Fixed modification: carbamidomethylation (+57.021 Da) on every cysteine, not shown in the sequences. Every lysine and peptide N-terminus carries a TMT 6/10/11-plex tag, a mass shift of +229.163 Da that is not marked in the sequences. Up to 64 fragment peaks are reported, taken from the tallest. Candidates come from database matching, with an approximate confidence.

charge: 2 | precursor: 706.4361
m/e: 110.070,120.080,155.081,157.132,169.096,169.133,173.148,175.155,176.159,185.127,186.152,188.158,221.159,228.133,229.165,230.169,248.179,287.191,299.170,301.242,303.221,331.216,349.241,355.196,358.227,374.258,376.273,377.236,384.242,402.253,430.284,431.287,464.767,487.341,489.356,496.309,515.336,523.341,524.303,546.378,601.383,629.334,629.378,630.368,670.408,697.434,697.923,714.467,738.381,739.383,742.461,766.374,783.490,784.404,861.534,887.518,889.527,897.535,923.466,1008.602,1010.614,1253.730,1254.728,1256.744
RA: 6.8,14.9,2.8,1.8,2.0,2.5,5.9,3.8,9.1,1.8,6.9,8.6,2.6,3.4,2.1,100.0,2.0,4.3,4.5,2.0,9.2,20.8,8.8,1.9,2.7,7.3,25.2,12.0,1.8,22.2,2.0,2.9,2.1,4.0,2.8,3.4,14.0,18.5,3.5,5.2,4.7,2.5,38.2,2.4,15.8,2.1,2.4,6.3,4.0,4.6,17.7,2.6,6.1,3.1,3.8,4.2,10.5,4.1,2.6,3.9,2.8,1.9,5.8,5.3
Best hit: TALNLFFK 0.99
Calculated monoisotopic mass: 1410.8641 Da
Explained intensity: 71%
Bond coverage: 7 of 7
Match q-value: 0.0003
Neutral mass: 1410.858 Da
Ions assigned: immonium F 120.080 | internal AL-CO 157.132 | internal AL 185.127 | internal LN 228.133 | intact tag 230.169 | internal ALN 299.170 | a1 303.221 | b1 331.216 | a2 374.258 | y1 376.273 | b2-H2O 384.242 | b2 402.253 | a3 487.341 | b3 515.336 | y2 523.341 | a4 601.383 | b4 629.378 | y3 670.408 | precursor-H2O++ 697.434 | precursor-NH3++ 697.923 | a5 714.467 | b5 742.461 | y4 783.490 | a6 861.534 | b6 889.527 | y5 897.535 | y6 1010.614

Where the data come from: Cleavage enzyme: trypsin. Ion dissociation was performed by HCD.